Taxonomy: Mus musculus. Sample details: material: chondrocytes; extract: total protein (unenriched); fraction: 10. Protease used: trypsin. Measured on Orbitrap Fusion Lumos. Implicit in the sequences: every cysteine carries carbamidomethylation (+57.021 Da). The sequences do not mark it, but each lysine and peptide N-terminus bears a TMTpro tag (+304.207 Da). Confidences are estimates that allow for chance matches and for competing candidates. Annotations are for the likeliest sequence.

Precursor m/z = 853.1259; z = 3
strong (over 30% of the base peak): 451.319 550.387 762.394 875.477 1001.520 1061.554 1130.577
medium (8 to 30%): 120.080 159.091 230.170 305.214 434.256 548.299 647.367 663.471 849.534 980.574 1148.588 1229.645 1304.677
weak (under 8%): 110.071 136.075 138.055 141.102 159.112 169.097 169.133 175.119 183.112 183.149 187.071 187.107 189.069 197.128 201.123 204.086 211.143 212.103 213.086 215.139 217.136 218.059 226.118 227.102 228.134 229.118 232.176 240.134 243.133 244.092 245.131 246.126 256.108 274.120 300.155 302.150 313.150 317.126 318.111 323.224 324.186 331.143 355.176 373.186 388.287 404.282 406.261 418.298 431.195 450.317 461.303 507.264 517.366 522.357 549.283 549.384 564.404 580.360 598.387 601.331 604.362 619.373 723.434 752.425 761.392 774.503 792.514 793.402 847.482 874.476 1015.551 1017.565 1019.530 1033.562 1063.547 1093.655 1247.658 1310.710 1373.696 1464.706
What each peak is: 159.09 = W immonium | 159.11 = internal SV-CO | 169.10 = internal SV-H2O | 187.07 = internal GE | 187.11 = internal SV | 189.07 = internal MG | 201.12 = internal DI-CO | 215.14 = internal EL-CO | 217.14 = internal IM-CO | 218.06 = internal GC | 229.12 = internal DI | 243.13 = internal EL | 245.13 = internal IM | 256.11 = internal WS-H2O | 274.12 = internal WS | 300.16 = internal GEL | 305.21 = whole tag | 317.13 = internal VGC | 318.11 = internal MGE | 331.14 = internal GCI | 355.18 = internal WSV-H2O | 373.19 = internal WSV | 406.26 = a1 | 431.20 = internal IMGE | 434.26 = b1 | 451.32 = y1 | 548.30 = b2 | 550.39 = y2 | 619.37 = a3 | 647.37 = b3 | 663.47 = y3 | 762.39 = b4 | 774.50 = y4-H2O | 792.51 = y4 | 847.48 = a5 | 849.53 = y5 | 875.48 = b5 | 980.57 = y6 | 1033.56 = a6 | 1061.55 = b6 | 1093.66 = y7 | 1130.58 = b7-H2O | 1148.59 = b7 | 1229.65 = b8-H2O | 1247.66 = b8 | 1304.68 = b9 | 1310.71 = y9 | 1464.71 = b10
Interpretation: ENVDIWSVGCIMGELVK
P(correct): 99%
Formula: C101[13C]14H187N23[15N]4O33S2 | Theoretical neutral mass: 2556.3577 Da | Bond coverage: 16 of 16 | Observed mass: 2556.356 Da | Residues the ladder does not order: none